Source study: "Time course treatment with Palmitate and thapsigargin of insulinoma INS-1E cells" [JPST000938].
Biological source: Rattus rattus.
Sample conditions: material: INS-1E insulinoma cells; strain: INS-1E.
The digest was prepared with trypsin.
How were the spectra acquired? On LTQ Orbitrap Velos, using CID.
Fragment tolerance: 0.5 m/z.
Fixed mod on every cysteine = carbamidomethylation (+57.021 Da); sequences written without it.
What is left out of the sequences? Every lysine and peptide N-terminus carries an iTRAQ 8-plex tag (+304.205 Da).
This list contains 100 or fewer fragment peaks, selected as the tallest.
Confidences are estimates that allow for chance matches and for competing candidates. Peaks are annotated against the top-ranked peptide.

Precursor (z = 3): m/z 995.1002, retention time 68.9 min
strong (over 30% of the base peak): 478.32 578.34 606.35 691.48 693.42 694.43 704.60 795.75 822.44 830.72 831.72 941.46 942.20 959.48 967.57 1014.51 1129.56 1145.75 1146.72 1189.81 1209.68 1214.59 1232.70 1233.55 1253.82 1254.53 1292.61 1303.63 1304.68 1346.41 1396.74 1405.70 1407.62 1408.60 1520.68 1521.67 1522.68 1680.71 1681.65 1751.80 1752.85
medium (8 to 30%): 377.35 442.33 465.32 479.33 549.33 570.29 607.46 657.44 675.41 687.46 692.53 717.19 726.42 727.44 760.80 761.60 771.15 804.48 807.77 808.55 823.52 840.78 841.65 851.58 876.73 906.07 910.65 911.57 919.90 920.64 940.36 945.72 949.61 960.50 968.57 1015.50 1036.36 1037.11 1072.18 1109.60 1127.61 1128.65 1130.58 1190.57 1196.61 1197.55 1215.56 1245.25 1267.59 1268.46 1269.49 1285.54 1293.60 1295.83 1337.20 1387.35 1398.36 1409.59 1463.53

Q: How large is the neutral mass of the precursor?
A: That works out to 2982.279 Da: (m/z − 1.00728) × 3.

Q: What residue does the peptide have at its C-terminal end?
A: Arginine, R.

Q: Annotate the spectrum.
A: 377.35 is y3 | 465.32 is b1 | 478.32 is y4 | 479.33 is y4 isotope | 549.33 is y5 | 578.34 is b2 | 606.35 is y6 | 607.46 is y6 isotope | 675.41 is y7-H2O | 691.48 is b3 | 692.53 is b3 isotope | 693.42 is y7 | 694.43 is y7 isotope | 804.48 is y8-H2O | 822.44 is y8 | 851.58 is b4 | 876.73 is b11^2+ | 1014.51 is b5 | 1015.50 is b5 isotope | 1129.56 is b6 | 1130.58 is b6 isotope | 1189.81 is b16^2+ | 1232.70 is y11 | 1233.55 is y11 isotope | 1253.82 is b18^2+ | 1292.61 is b7 | 1293.60 is b7 isotope | 1303.63 is y12 | 1407.62 is b8 | 1408.60 is b8 isotope | 1463.53 is y13 | 1520.68 is b9 | 1521.67 is b9 isotope | 1680.71 is b10 | 1681.65 is b10 isotope | 1751.80 is b11 | 1752.85 is b11 isotope

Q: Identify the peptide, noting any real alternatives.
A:
1. CLICYDYDLCASCYESGATTTR 99%